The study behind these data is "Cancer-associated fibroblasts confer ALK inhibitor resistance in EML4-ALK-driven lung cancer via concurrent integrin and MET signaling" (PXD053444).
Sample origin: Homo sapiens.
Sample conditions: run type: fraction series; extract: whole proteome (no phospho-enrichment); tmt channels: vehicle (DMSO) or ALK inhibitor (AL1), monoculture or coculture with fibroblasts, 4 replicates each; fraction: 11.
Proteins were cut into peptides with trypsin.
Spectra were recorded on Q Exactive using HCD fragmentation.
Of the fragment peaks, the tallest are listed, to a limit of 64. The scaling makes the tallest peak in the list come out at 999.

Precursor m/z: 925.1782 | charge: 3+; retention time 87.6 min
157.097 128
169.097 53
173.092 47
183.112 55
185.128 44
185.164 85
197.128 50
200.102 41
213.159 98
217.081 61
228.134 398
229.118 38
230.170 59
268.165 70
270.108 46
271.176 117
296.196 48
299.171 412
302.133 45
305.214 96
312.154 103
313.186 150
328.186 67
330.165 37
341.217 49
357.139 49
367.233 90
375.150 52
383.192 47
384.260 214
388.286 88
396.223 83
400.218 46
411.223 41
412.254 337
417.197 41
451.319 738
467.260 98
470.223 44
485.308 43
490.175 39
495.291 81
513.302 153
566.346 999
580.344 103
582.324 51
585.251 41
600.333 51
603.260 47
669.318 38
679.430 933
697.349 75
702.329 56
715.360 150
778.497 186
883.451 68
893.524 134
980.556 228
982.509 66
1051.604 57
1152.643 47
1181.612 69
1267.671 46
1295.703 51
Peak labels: 157.10 is b2, 169.10 is internal PA, 173.09 is internal TA, 185.13 is internal AL, 185.16 is internal IV-CO, 200.10 is internal QA, 213.16 is internal IV, 217.08 is internal DT, 228.13 is b3, 229.12 is internal LD, 268.17 is internal PAV, 271.18 is a4, 299.17 is b4, 302.13 is internal SDV, 305.21 is whole tag, 312.15 is internal LDT-H2O, 313.19 is internal QAI, 328.19 is internal VLD, 330.17 is internal LDT, 375.15 is internal DTAS, 383.19 is internal DPAV, 384.26 is a5, 396.22 is internal PAVQ, 412.25 is b5, 417.20 is internal LTSD, 451.32 is y1, 467.26 is internal PAVQA, 485.31 is a6, 495.29 is b6-H2O, 513.30 is b6, 566.35 is y2, 580.34 is internal PAVQAI, 582.32 is b7-H2O, 600.33 is b7, 679.43 is y3, 697.35 is b8-H2O, 715.36 is b8, 778.50 is y4, 883.45 is b10, 893.52 is y5, 980.56 is y6, 982.51 is b11, 1152.64 is y8, 1181.61 is b13, 1267.67 is y9
Rank 1: GVAALTSDPAVQAIVLDTASDVLDK(tmtpro)
Confidence in the match: 99%
Mods: a TMTpro tag on K25
Calculated mass: 2772.5081 Da
Protein: Talin-1 (TLN1, Q9Y490)
Location: 1137-1161
Taxon: Homo sapiens
Precursor neutral mass: 2772.513 Da